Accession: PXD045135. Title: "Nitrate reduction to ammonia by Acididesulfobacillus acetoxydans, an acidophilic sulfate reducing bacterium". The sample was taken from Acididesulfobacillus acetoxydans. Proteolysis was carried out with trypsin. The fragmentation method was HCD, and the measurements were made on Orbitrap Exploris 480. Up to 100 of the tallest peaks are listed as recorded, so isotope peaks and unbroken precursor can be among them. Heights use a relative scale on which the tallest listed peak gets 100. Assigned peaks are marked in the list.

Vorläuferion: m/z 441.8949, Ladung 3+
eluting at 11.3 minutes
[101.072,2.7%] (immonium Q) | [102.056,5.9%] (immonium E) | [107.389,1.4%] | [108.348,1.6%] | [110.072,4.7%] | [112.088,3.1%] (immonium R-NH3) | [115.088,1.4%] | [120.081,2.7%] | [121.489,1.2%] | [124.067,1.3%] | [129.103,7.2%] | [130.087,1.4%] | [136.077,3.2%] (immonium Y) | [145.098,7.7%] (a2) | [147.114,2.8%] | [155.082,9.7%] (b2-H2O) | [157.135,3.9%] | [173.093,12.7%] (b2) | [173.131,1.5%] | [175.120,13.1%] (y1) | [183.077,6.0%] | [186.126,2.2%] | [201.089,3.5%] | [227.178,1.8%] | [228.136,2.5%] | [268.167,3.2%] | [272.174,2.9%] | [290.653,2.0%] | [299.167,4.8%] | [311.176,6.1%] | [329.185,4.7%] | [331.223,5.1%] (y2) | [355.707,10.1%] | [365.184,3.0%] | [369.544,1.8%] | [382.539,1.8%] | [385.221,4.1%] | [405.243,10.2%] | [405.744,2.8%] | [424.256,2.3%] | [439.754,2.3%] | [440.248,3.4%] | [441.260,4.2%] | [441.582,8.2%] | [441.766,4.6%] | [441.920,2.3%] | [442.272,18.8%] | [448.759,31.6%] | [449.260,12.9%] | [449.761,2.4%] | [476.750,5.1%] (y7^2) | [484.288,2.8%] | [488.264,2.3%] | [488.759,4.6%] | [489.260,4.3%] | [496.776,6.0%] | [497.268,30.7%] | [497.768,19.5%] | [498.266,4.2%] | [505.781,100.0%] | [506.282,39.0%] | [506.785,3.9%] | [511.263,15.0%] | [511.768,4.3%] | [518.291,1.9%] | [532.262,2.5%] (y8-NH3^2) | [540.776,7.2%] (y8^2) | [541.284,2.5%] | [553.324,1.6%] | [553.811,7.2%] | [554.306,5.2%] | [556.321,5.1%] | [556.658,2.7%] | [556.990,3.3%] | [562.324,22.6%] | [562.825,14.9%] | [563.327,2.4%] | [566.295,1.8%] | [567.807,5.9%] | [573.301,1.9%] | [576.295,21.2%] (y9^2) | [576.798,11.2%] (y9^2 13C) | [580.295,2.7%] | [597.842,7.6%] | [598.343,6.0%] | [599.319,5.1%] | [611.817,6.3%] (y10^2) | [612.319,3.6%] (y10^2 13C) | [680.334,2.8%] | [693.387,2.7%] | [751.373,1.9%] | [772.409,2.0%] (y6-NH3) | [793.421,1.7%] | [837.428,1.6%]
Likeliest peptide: TAAQYEESLRR (99%)
Modifications: none
Matched intensity: 18%
Backbone bonds with an ion: 6 of 10
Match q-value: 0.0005
Protein: 4-hydroxybutyryl-CoA dehydratase/vinylacetyl-CoA-Delta-isomerase (DEACI_0207, A0A8S0WVH0)
Position in protein: 3-13
Order not shown by the fragments: Y5-L9